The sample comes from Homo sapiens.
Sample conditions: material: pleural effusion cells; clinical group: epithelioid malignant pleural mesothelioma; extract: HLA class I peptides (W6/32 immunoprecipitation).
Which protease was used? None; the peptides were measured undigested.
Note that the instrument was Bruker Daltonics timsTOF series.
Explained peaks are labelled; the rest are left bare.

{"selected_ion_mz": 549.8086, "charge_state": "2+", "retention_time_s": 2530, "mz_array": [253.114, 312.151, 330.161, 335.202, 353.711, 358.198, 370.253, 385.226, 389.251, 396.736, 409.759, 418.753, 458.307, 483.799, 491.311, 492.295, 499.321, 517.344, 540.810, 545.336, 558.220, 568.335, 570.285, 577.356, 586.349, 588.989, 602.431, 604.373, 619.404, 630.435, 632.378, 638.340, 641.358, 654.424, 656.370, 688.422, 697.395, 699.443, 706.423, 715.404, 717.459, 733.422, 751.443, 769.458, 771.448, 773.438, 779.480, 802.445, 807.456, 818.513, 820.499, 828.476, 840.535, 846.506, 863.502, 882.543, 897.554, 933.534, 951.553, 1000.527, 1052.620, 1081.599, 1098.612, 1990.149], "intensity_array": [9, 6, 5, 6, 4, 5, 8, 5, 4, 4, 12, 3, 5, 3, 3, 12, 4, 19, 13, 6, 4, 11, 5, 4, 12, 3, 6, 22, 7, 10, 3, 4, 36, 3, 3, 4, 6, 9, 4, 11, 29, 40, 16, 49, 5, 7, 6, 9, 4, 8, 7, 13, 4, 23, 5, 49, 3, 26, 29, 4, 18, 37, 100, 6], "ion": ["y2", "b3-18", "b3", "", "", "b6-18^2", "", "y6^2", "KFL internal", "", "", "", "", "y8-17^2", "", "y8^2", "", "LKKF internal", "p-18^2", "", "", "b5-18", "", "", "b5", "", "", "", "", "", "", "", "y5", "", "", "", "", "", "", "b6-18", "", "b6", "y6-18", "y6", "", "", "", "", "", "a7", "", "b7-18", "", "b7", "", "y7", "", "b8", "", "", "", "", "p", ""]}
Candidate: DTLKKFLSF (99%)
Mods: none; Calculated mass: 1097.6121 Da; Intensity explained: 59%; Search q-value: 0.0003; Species: Homo sapiens; Residues the ladder does not order: none